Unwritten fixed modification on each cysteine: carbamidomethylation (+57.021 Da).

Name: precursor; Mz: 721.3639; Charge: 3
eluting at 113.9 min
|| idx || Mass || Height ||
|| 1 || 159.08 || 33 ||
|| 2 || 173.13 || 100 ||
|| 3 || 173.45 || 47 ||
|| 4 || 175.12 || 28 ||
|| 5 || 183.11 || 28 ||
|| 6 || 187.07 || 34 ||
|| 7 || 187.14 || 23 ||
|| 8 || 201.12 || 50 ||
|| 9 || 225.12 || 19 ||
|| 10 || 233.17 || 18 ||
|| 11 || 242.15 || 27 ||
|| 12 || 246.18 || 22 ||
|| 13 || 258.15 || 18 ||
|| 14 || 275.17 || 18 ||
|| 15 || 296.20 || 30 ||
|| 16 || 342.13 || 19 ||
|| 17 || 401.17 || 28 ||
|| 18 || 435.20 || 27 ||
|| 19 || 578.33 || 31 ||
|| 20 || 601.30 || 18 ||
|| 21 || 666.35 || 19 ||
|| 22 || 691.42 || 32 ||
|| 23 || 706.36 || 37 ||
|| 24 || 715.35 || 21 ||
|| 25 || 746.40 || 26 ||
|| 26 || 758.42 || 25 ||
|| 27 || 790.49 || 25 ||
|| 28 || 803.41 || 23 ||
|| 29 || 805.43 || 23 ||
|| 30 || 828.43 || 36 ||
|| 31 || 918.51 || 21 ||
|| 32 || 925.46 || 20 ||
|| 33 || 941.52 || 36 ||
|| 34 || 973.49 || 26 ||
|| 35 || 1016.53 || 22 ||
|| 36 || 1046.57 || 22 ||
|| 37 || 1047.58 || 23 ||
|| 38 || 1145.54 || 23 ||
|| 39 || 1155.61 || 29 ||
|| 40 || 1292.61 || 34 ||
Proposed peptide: VTIFGICMGHQLVSLACGAK
Estimated confidence: 90%
Mods: only the fixed ones
Calculated monoisotopic mass: 2161.0846 Da
Mass error: -6.8 ppm
Intensity explained: 33%
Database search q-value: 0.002
Protein: Carbamoyl phosphate synthase small chain (carA, Q8RG87)
Location: 241-260
Protein's organism: Fusobacterium nucleatum
Order not shown by the fragments: V1-T2, I3-H10, S14-A16, G18-K20
Labelled peaks:
a2: 173.13
b2-H2O: 183.11
b2: 201.12
y3-NH3: 258.15
y3: 275.17
b3-H2O: 296.20
y4: 435.20
y7: 706.36
y8: 805.43
y9: 918.51
y10: 1046.57
Likely also present: LHDIVLVAEGVGNVLDIEEK (3+), giving b5 578.33, b6 691.42, y6 746.40, b7 790.49, y9 1016.53, b10 1047.58

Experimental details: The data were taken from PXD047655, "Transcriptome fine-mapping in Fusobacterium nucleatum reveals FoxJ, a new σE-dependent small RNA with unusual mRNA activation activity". The sample was obtained from Fusobacterium nucleatum subsp. nucleatum ATCC 23726. Sample conditions: strain: ATCC 23726; material: cells; genome: NZ_CP028109.1. Digest: trypsin. Tandem mass spectra were obtained on Orbitrap Fusion by means of HCD fragmentation.